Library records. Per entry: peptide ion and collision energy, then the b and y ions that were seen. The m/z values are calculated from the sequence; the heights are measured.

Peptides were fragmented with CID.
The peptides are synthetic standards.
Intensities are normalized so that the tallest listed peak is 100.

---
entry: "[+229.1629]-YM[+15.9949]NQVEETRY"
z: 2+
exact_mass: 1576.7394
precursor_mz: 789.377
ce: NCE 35
ms2:
  - [393.234, 17, "b1"]
  - [439.230, 92, "y3"]
  - [568.273, 33, "y4"]
  - [654.312, 8, "b3"]
  - [697.315, 17, "y5"]
  - [698.840, 100, "b9^2+"]
  - [782.370, 17, "b4"]
  - [881.439, 17, "b5"]
  - [1010.481, 25, "b6"]
  - [1139.524, 67, "b7"]
  - [1185.521, 8, "y9"]

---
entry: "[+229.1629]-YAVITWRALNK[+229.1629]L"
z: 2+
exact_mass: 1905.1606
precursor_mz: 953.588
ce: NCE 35
ms2:
  - [393.234, 22, "b1"]
  - [464.271, 33, "b2"]
  - [472.316, 4, "y6^2+"]
  - [489.360, 11, "y2"]
  - [563.339, 41, "b3"]
  - [603.403, 15, "y3"]
  - [672.422, 4, "y9^2+"]
  - [676.423, 26, "b4"]
  - [709.411, 7, "b10^2+"]
  - [716.487, 15, "y4"]
  - [721.956, 4, "y10^2+"]
  - [757.474, 26, "y11^2+"]
  - [777.471, 15, "b5"]
  - [787.524, 22, "y5"]
  - [888.040, 100, "b11^2+"]
  - [943.625, 22, "y6"]
  - [1119.651, 15, "b7"]
  - [1129.704, 19, "y7"]
  - [1190.688, 4, "b8"]
  - [1230.752, 37, "y8"]
  - [1303.772, 11, "b9"]
  - [1343.836, 30, "y9"]
  - [1417.815, 11, "b10"]
  - [1442.905, 15, "y10"]
  - [1513.942, 19, "y11"]

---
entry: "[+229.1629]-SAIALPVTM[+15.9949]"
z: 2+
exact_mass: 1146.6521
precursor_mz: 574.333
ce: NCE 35
ms2:
  - [166.053, 2, "y1"]
  - [267.101, 17, "y2"]
  - [463.222, 90, "y4"]
  - [501.323, 9, "b3"]
  - [647.343, 3, "y6"]
  - [685.445, 100, "b5"]
  - [881.566, 32, "b7"]
  - [982.613, 14, "b8"]

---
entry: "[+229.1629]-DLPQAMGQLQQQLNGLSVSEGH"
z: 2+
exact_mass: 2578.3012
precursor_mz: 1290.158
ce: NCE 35
ms2:
  - [429.173, 39, "y4"]
  - [458.281, 48, "b2"]
  - [528.241, 16, "y5"]
  - [555.334, 8, "b3"]
  - [570.786, 1, "y11^2+"]
  - [615.273, 44, "y6"]
  - [634.815, 1, "y12^2+"]
  - [683.393, 43, "b4"]
  - [698.844, 1, "y13^2+"]
  - [728.357, 5, "y7"]
  - [754.430, 59, "b5"]
  - [755.386, 15, "y14^2+"]
  - [785.379, 47, "y8"]
  - [819.416, 1, "y15^2+"]
  - [847.926, 2, "y16^2+"]
  - [885.470, 88, "b6"]
  - [899.422, 62, "y9"]
  - [913.447, 9, "y17^2+"]
  - [942.492, 52, "b7"]
  - [948.965, 2, "y18^2+"]
  - [1012.506, 45, "y10"]
  - [1061.521, 6, "y20^2+"]
  - [1070.550, 100, "b8"]
  - [1118.063, 10, "y21^2+"]
  - [1140.564, 26, "y11"]
  - [1183.634, 96, "b9"]
  - [1268.623, 18, "y12"]
  - [1311.693, 68, "b10"]
  - [1396.682, 22, "y13"]
  - [1439.751, 59, "b11"]
  - [1509.766, 36, "y14"]
  - [1567.810, 72, "b12"]
  - [1637.824, 7, "y15"]
  - [1680.894, 67, "b13"]
  - [1694.846, 51, "y16"]
  - [1794.937, 54, "b14"]
  - [1825.886, 16, "y17"]
  - [1851.958, 18, "b15"]
  - [1896.923, 20, "y18"]
  - [1965.042, 70, "b16"]

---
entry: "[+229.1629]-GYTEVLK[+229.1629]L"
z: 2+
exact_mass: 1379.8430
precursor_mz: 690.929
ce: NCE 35
ms2:
  - [287.192, 13, "b1"]
  - [450.255, 23, "b2"]
  - [489.360, 42, "y2"]
  - [547.837, 3, "y7^2+"]
  - [551.303, 16, "b3"]
  - [602.444, 44, "y3"]
  - [625.381, 100, "b7^2+"]
  - [680.345, 37, "b4"]
  - [701.512, 30, "y4"]
  - [779.414, 41, "b5"]
  - [830.555, 20, "y5"]
  - [892.498, 37, "b6"]
  - [931.603, 34, "y6"]
  - [1094.666, 17, "y7"]

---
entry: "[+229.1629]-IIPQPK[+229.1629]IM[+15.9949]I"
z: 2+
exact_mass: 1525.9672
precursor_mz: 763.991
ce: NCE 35
ms2:
  - [343.254, 52, "b1"]
  - [423.770, 1, "y5^2+"]
  - [456.338, 92, "b2"]
  - [536.325, 5, "y7^2+"]
  - [553.391, 1, "b3"]
  - [568.384, 13, "b6^2+"]
  - [592.867, 6, "y8^2+"]
  - [624.926, 19, "b7^2+"]
  - [681.450, 17, "b4"]
  - [698.444, 23, "b8^2+"]
  - [749.479, 1, "y4"]
  - [846.532, 21, "y5"]
  - [974.591, 1, "y6"]
  - [1071.643, 100, "y7"]
  - [1135.760, 1, "b6"]
  - [1184.727, 13, "y8"]

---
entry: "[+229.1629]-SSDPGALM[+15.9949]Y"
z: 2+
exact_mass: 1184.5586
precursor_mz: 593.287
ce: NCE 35
ms2:
  - [329.117, 55, "y2"]
  - [442.201, 34, "y3"]
  - [513.238, 3, "y4"]
  - [519.261, 52, "b3"]
  - [570.259, 7, "y5"]
  - [667.312, 45, "y6"]
  - [673.335, 7, "b5"]
  - [744.373, 55, "b6"]
  - [857.457, 100, "b7"]
  - [1004.492, 7, "b8"]

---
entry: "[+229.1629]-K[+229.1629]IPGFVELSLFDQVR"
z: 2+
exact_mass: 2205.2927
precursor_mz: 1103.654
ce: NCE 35
ms2:
  - [402.246, 15, "y3"]
  - [517.273, 2, "y4"]
  - [587.428, 54, "b1"]
  - [615.387, 5, "b7^2+"]
  - [664.341, 2, "y5"]
  - [671.929, 1, "b8^2+"]
  - [700.512, 32, "b2"]
  - [715.445, 4, "b9^2+"]
  - [771.987, 2, "b10^2+"]
  - [777.425, 2, "y6"]
  - [845.521, 1, "b11^2+"]
  - [854.586, 2, "b4"]
  - [864.457, 6, "y7"]
  - [903.034, 10, "b12^2+"]
  - [967.064, 4, "b13^2+"]
  - [977.541, 15, "y8"]
  - [1001.655, 7, "b5"]
  - [1016.598, 5, "b14^2+"]
  - [1106.584, 1, "y9"]
  - [1205.652, 5, "y10"]
  - [1229.766, 13, "b7"]
  - [1342.850, 6, "b8"]
  - [1352.721, 3, "y11"]
  - [1409.742, 6, "y12"]
  - [1429.882, 4, "b9"]
  - [1506.795, 100, "y13"]
  - [1542.966, 3, "b10"]
  - [1619.879, 25, "y14"]
  - [1690.034, 3, "b11"]
  - [1805.061, 30, "b12"]
  - [1933.120, 2, "b13"]

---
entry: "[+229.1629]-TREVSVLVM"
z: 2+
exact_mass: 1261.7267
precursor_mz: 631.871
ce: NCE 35
ms2:
  - [249.127, 3, "y2"]
  - [401.735, 3, "b5^2+"]
  - [451.269, 11, "b6^2+"]
  - [507.811, 78, "b7^2+"]
  - [548.311, 5, "y5"]
  - [557.345, 100, "b8^2+"]
  - [616.362, 3, "b3"]
  - [802.462, 1, "b5"]
  - [901.530, 8, "b6"]
  - [1014.615, 17, "b7"]
  - [1113.683, 4, "b8"]

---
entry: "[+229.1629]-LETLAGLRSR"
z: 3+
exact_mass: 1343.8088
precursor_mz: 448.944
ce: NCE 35
ms2:
  - [131.579, 3, "y2^2+"]
  - [175.119, 11, "y1"]
  - [262.151, 16, "y2"]
  - [266.172, 3, "y4^2+"]
  - [294.682, 10, "y5^2+"]
  - [330.201, 21, "y6^2+"]
  - [343.254, 14, "b1"]
  - [386.743, 11, "y7^2+"]
  - [418.252, 6, "y3"]
  - [437.267, 100, "y8^2+"]
  - [472.297, 46, "b2"]
  - [501.788, 32, "y9^2+"]
  - [531.336, 4, "y4"]
  - [542.340, 28, "b8^2+"]
  - [573.345, 99, "b3"]
  - [585.856, 39, "b9^2+"]
  - [588.358, 19, "y5"]
  - [659.395, 12, "y6"]
  - [686.429, 55, "b4"]
  - [757.466, 9, "b5"]
  - [772.479, 1, "y7"]
  - [814.487, 10, "b6"]
  - [927.571, 2, "b7"]

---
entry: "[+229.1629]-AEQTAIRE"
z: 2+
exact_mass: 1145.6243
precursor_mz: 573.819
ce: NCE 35
ms2:
  - [244.645, 3, "y4^2+"]
  - [301.207, 13, "b1"]
  - [304.162, 4, "y2"]
  - [417.246, 5, "y3"]
  - [423.719, 1, "y7^2+"]
  - [430.250, 36, "b2"]
  - [488.283, 10, "y4"]
  - [500.293, 100, "b7^2+"]
  - [558.308, 22, "b3"]
  - [589.330, 10, "y5"]
  - [659.356, 28, "b4"]
  - [717.389, 44, "y6"]
  - [730.393, 86, "b5"]
  - [843.477, 56, "b6"]
  - [846.432, 24, "y7"]

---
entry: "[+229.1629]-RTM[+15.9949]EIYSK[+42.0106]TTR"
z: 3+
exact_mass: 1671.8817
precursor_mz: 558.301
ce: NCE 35
ms2:
  - [175.119, 15, "y1"]
  - [189.111, 2, "y3^2+"]
  - [193.639, 5, "b1^2+"]
  - [244.163, 10, "b2^2+"]
  - [274.164, 3, "y4^2+"]
  - [276.167, 8, "y2"]
  - [317.680, 1, "y5^2+"]
  - [317.681, 15, "b3^2+"]
  - [377.214, 23, "y3"]
  - [382.202, 38, "b4^2+"]
  - [386.271, 4, "b1"]
  - [399.211, 27, "y6^2+"]
  - [438.744, 23, "b5^2+"]
  - [455.753, 5, "y7^2+"]
  - [487.319, 4, "b2"]
  - [520.276, 17, "y8^2+"]
  - [547.320, 54, "y4"]
  - [563.792, 10, "b7^2+"]
  - [593.792, 3, "y9^2+"]
  - [634.354, 86, "b3"]
  - [644.316, 3, "y10^2+"]
  - [648.845, 45, "b8^2+"]
  - [699.368, 40, "b9^2+"]
  - [749.892, 16, "b10^2+"]
  - [763.397, 4, "b4"]
  - [797.415, 100, "y6"]
  - [876.481, 3, "b5"]
  - [910.499, 40, "y7"]
  - [1039.542, 6, "y8"]
  - [1126.576, 1, "b7"]
  - [1186.577, 2, "y9"]

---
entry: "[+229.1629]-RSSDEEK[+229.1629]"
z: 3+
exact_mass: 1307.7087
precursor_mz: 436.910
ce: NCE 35
ms2:
  - [193.639, 3, "b1^2+"]
  - [237.155, 2, "b2^2+"]
  - [253.163, 1, "y2^2+"]
  - [280.671, 3, "b3^2+"]
  - [338.185, 100, "b4^2+"]
  - [375.198, 1, "y4^2+"]
  - [376.276, 24, "y1"]
  - [386.271, 1, "b1"]
  - [402.706, 15, "b5^2+"]
  - [418.714, 6, "y5^2+"]
  - [467.227, 7, "b6^2+"]
  - [505.318, 17, "y2"]
  - [560.335, 5, "b3"]
  - [634.361, 36, "y3"]
  - [675.362, 3, "b4"]